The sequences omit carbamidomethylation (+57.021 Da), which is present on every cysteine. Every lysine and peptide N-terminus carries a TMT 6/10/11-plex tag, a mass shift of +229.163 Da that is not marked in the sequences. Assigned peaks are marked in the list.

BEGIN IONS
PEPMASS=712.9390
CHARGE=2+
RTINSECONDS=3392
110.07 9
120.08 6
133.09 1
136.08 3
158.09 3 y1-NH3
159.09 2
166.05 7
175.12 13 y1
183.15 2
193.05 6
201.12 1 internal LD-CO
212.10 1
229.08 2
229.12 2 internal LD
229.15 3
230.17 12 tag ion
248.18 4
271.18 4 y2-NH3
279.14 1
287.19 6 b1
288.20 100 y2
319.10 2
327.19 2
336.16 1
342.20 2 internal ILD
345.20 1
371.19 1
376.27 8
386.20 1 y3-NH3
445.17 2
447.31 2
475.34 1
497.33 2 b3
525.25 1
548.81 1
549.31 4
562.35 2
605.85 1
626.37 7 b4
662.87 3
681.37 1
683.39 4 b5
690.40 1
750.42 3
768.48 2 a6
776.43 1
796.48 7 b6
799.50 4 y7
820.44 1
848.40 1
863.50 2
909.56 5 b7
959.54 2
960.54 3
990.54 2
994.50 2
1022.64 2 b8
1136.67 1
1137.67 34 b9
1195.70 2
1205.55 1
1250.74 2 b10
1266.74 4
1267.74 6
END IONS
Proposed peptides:
  GPLEGIILDLR	99%
Modifications: only the fixed ones
Molecular formula: C62[13C]4H114N15[15N]O18
Monoisotopic mass: 1423.8602 Da
Intensity explained: 65%
Backbone bonds with an ion: 9 of 10
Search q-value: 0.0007
Order not fixed by the main ion series: P2-L3

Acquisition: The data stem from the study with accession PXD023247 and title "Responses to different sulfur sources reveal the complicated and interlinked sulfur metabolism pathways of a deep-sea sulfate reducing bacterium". This sample is of Oceanidesulfovibrio marinus origin. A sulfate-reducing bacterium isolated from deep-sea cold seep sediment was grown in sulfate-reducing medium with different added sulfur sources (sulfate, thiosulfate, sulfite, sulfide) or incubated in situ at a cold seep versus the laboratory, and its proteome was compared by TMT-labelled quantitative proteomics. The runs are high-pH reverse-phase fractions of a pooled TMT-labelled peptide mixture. Cells lysed by sonication in 8 M urea; reduced, alkylated, trypsin digested; TMT labelled, pooled; high-pH reverse-phase fractionation; nanoLC-MS/MS on Q Exactive Plus, NSI positive mode, data-dependent acquisition. Sample details: run type: fraction series; strain: CS1; material: cells. Proteolytic enzyme: trypsin. Run on Q Exactive Plus, fragmented with HCD.